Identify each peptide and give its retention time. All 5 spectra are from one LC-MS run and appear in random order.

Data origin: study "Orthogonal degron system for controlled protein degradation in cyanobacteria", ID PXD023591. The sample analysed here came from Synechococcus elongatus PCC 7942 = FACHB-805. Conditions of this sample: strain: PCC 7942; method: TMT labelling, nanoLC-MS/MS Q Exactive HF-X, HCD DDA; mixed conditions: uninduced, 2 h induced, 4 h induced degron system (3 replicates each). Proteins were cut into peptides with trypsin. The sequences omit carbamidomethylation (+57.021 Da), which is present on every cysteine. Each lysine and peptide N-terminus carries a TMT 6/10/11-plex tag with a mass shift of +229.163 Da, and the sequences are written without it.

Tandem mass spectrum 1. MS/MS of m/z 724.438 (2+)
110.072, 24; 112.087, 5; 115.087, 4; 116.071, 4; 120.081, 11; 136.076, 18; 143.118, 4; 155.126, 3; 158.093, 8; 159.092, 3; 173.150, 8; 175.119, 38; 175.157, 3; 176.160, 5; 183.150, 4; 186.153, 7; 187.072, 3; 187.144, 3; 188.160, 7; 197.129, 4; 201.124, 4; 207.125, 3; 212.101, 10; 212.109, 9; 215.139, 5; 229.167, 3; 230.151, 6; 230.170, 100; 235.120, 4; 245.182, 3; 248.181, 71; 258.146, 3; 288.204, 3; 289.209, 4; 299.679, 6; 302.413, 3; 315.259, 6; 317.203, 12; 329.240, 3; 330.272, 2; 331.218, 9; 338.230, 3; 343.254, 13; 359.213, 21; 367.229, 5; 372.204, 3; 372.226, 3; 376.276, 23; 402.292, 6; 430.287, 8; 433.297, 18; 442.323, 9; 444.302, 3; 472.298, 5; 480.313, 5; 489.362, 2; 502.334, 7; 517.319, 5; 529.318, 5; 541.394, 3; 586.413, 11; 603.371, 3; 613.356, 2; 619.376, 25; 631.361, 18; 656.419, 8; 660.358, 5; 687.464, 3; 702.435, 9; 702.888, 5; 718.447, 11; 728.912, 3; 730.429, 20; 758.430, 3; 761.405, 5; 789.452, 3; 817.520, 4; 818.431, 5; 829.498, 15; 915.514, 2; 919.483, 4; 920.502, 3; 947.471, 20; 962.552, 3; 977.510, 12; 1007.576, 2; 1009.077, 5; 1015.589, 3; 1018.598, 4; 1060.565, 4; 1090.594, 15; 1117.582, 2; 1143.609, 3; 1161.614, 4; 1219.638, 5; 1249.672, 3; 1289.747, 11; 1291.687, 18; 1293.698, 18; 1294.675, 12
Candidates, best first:
#1 SLSNVVWGK [99%]
Identified fragments: 159.092 (immonium W), 230.170 (cleaved tag), 289.209 (a(1)), 317.203 (b(1)), 376.276 (y(1)), 402.292 (a(2)), 430.287 (b(2)), 433.297 (y(2)), 517.319 (b(3)), 603.371 (a(4)), 613.356 (b(4)-H2O), 619.376 (y(3)), 631.361 (b(4)), 702.435 (a(5)), 718.447 (y(4)), 730.429 (b(5)), 817.520 (y(5)), 829.498 (b(6)), 1018.598 (y(7))
Retention time: 61.0 min

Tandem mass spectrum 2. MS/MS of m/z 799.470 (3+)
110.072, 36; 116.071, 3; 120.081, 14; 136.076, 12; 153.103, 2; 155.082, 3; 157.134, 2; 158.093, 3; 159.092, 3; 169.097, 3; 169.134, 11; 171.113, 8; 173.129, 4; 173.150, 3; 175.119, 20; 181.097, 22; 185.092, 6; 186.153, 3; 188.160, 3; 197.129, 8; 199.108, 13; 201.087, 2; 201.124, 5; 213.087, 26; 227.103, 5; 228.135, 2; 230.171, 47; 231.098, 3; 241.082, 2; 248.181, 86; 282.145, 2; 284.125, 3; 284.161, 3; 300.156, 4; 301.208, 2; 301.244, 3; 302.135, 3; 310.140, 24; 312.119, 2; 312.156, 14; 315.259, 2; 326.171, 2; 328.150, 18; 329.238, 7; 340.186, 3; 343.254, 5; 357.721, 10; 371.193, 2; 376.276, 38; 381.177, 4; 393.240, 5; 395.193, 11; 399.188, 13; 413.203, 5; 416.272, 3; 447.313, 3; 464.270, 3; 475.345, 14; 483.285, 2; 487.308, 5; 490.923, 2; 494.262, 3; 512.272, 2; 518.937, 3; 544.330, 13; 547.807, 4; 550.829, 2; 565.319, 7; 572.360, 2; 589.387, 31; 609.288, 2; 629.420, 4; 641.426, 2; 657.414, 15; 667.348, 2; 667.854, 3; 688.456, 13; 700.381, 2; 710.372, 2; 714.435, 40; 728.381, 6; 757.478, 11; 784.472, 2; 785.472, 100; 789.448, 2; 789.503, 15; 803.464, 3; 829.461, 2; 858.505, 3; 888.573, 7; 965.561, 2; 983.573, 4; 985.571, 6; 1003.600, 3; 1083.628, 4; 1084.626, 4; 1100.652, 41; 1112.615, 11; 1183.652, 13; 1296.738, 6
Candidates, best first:
#1 VSAGLGAPTEALPDVTVNVK [99%]
Identified fragments: 169.097 (int(AP)), 171.113 (int(GL)), 173.129 (int(VT-CO)), 181.097 (int(PT-H2O)), 185.092 (int(PD-CO)), 199.108 (int(PT)), 201.087 (int(EA)), 201.124 (int(VT)), 213.087 (int(PD)), 228.135 (int(GLG)), 230.171 (cleaved tag), 231.098 (int(TE)), 284.125 (int(TEA-H2O)), 301.244 (a(1)), 302.135 (int(TEA)), 310.140 (int(PTE-H2O)), 312.156 (int(PDV)), 326.171 (int(LPD)), 328.150 (int(PTE)), 329.238 (b(1)), 376.276 (y(1)), 399.188 (int(APTE)), 413.203 (int(PDVT)), 416.272 (b(2)), 475.345 (y(2)), 487.308 (b(3)), 512.272 (int(PTEAL)), 544.330 (b(4)), 550.829 (y(8)++), 572.360 (y(3)-NH3), 589.387 (y(3)), 629.420 (a(5)), 657.414 (b(5)), 688.456 (y(4)), 714.435 (b(6)), 757.478 (a(7)), 785.472 (b(7)), 789.503 (y(5)), 888.573 (y(6)), 965.561 (b(9)-H2O), 983.573 (b(9)), 1003.600 (y(7)), 1083.628 (y(8)-NH3), 1084.626 (a(10)), 1100.652 (y(8)), 1112.615 (b(10)), 1183.652 (b(11)), 1296.738 (b(12))
Retention time: 76.2 min

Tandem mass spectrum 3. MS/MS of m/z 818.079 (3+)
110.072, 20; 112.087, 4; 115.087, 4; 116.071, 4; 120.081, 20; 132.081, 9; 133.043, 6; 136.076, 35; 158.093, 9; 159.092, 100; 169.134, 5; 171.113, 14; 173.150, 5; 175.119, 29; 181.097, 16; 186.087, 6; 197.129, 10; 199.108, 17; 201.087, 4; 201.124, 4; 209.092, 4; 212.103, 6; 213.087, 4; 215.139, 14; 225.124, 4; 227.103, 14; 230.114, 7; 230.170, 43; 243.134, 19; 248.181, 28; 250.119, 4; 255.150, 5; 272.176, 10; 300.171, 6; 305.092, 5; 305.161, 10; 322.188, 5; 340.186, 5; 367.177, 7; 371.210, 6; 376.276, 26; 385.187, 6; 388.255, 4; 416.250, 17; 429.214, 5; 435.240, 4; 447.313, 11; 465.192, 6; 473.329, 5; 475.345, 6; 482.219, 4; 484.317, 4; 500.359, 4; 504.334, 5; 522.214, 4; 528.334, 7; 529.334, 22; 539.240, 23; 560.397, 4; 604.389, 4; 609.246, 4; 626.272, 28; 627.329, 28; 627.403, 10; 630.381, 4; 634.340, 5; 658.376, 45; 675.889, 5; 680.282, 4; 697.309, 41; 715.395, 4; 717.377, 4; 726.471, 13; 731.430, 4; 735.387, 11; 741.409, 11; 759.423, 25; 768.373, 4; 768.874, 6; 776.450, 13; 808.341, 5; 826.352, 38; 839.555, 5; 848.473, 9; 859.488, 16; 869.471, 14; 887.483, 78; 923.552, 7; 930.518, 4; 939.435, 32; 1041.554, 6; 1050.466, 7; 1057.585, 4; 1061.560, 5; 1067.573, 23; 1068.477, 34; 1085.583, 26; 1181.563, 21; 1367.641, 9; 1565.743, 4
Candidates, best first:
#1 WLETQPTWLELEASGCFR [99%]
Identified fragments: 112.087 (immonium R-NH3), 120.081 (immonium F), 133.043 (immonium C(cam)), 158.093 (y(1)-NH3), 159.092 (immonium W), 171.113 (int(PT-CO)), 175.119 (y(1)), 181.097 (int(PT-H2O)), 199.108 (int(PT)), 201.087 (int(EA)), 212.103 (int(TQ-H2O)), 215.139 (int(LE-CO)), 225.124 (int(LE-H2O)), 230.114 (int(TQ)), 230.170 (cleaved tag), 243.134 (int(LE)), 272.176 (int(WL-CO)), 300.171 (int(WL)), 305.092 (int(SGC)), 305.161 (y(2)-NH3), 322.188 (y(2)), 367.177 (int(PTW-H2O)), 385.187 (int(PTW)), 388.255 (a(1)), 416.250 (b(1)), 429.214 (int(WLE)), 465.192 (y(3)-NH3), 482.219 (y(3)), 522.214 (y(4)-NH3), 529.334 (b(2)), 539.240 (y(4)), 609.246 (y(5)-NH3), 626.272 (y(5)), 630.381 (a(3)), 658.376 (b(3)), 680.282 (y(6)-NH3), 697.309 (y(6)), 731.430 (a(4)), 741.409 (b(4)-H2O), 759.423 (b(4)), 808.341 (y(7)-H2O), 826.352 (y(7)), 859.488 (a(5)), 869.471 (b(5)-H2O), 887.483 (b(5)), 939.435 (y(8)), 1050.466 (y(9)-H2O), 1057.585 (a(7)), 1067.573 (b(7)-H2O), 1068.477 (y(9)), 1085.583 (b(7)), 1181.563 (y(10)), 1367.641 (y(11)), 1565.743 (y(13))
Retention time: 94.6 min

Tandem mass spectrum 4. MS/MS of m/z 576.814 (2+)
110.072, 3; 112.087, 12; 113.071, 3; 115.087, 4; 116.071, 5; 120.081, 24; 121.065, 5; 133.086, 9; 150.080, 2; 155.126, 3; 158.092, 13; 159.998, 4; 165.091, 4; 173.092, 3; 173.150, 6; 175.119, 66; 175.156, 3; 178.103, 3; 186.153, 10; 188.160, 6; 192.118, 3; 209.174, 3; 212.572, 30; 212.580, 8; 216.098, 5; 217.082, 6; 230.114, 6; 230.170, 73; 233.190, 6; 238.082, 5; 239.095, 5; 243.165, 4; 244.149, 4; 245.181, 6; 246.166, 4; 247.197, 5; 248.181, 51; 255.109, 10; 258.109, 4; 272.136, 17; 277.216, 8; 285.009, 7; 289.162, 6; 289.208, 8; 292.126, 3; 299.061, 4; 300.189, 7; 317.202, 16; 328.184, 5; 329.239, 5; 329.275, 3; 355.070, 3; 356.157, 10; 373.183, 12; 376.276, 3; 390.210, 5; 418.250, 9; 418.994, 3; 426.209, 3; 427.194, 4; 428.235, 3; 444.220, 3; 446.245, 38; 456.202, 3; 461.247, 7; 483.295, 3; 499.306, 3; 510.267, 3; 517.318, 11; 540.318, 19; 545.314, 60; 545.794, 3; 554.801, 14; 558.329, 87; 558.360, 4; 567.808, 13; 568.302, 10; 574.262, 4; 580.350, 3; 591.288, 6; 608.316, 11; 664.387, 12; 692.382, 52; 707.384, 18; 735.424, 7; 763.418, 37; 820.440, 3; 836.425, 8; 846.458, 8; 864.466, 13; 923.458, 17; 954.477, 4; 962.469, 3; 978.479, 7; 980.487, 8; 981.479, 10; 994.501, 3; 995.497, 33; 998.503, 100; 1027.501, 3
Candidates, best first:
#1 SEVFATNR [99%]
Identified fragments: 112.087 (immonium R-NH3), 120.081 (immonium F), 158.092 (y(1)-NH3), 175.119 (y(1)), 230.170 (cleaved tag), 272.136 (y(2)-NH3), 289.162 (y(2)), 289.208 (a(1)), 317.202 (b(1)), 373.183 (y(3)-NH3), 390.210 (y(3)), 418.250 (a(2)), 428.235 (b(2)-H2O), 444.220 (y(4)-NH3), 446.245 (b(2)), 461.247 (y(4)), 517.318 (a(3)), 545.314 (b(3)), 567.808 (precursor-H2O++), 568.302 (precursor-NH3++), 591.288 (y(5)-NH3), 608.316 (y(5)), 664.387 (a(4)), 692.382 (b(4)), 707.384 (y(6)), 735.424 (a(5)), 763.418 (b(5)), 836.425 (y(7)), 846.458 (b(6)-H2O), 864.466 (b(6))
Retention time: 28.7 min

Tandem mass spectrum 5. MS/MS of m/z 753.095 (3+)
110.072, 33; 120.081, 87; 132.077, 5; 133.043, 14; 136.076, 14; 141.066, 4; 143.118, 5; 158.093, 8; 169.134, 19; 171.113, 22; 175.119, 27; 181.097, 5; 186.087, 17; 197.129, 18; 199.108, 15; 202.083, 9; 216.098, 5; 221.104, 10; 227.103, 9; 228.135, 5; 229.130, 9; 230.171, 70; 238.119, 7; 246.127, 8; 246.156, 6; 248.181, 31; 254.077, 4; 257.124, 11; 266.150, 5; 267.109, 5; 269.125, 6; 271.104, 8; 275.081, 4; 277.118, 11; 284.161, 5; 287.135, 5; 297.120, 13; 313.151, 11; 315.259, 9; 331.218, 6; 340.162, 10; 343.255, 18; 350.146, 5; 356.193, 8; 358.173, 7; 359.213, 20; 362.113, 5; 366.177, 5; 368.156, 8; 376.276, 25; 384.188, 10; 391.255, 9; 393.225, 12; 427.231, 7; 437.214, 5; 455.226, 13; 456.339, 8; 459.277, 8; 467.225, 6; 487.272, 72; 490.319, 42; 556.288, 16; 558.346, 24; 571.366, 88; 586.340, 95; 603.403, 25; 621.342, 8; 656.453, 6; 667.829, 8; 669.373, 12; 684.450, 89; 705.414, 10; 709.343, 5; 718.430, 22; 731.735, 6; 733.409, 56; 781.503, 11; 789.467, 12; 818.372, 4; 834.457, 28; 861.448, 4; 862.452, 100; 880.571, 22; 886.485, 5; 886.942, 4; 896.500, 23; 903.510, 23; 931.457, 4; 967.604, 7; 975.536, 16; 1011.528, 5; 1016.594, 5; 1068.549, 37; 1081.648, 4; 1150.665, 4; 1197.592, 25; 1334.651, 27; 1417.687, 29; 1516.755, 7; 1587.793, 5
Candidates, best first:
#1 LIDIPVSNCINADINK [99%]
Identified fragments: 133.043 (immonium C(cam)), 230.171 (cleaved tag), 266.150 (int(PVS-H2O)), 284.161 (int(PVS)), 315.259 (a(1)), 343.255 (b(1)), 362.113 (int(SNC)), 376.276 (y(1)), 456.339 (b(2)), 490.319 (y(2)), 571.366 (b(3)), 603.403 (y(3)), 656.453 (a(4)), 684.450 (b(4)), 718.430 (y(4)), 781.503 (b(5)), 789.467 (y(5)), 880.571 (b(6)), 886.485 (y(6)-NH3), 903.510 (y(6)), 967.604 (b(7)), 1016.594 (y(7)), 1081.648 (b(8))
Further peaks fit a co-eluting peptide: EQVFELPTGGAAVM[Oxidation]HEGDNLLYFAR [z=4] - 175.119 (y(1)), 246.156 (y(2)), 393.225 (y(3)), 487.272 (b(2)), 556.288 (y(4)), 586.340 (b(3)), 669.373 (y(5)), 733.409 (b(4)), 862.452 (b(5)), 896.500 (y(7)), 975.536 (b(6)), 1011.528 (y(8)), 1068.549 (y(9)), 1197.592 (y(10)), 1334.651 (y(11))
Retention time: 80.6 min